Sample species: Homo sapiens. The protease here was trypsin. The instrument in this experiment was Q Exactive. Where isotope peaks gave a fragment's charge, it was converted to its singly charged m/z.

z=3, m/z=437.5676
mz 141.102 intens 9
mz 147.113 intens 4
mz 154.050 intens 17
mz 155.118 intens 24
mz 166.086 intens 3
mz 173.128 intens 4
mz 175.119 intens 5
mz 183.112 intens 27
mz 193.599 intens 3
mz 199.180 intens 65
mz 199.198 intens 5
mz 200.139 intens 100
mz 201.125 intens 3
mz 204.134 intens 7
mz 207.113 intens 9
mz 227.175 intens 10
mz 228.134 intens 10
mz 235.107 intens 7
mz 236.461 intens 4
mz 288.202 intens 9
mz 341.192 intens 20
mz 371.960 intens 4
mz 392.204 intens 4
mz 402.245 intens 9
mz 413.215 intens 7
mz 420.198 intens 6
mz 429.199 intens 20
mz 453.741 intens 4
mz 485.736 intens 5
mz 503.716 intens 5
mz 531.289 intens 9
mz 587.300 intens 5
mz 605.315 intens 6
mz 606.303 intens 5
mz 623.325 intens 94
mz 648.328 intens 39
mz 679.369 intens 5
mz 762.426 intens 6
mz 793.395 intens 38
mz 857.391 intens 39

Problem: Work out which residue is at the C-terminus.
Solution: The residue is lysine (K).

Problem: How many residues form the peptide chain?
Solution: 12 residues long.

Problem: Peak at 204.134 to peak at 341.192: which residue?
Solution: The separation is 137.058, consistent with histidine (H) at residue mass 137.059.

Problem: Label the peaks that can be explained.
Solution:
147.113,y1
204.134,y2
341.192,y3
623.325,y6
857.391,y8
429.199,y8^2
485.736,y9^2
228.134,b2
606.303,y6-NH3
793.395,y8-CH4SO
420.198,y8-H2O^2
453.741,y9-CH4SO^2
200.139,a2
173.128,int IS-CO
183.112,int IS-H2O
199.180,int IL-CO
201.125,int IS
227.175,int IL

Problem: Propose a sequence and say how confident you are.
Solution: NILISM(ox)PNAHGK [firm, 99%]

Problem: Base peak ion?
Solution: That peak, m/z 200.139, is a2: the first 2 residues (NI), charge 1+, minus CO.

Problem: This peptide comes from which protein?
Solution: Serine/threonine-protein kinase/endoribonuclease IRE1 (ERN1, O75460), residues 693 to 704.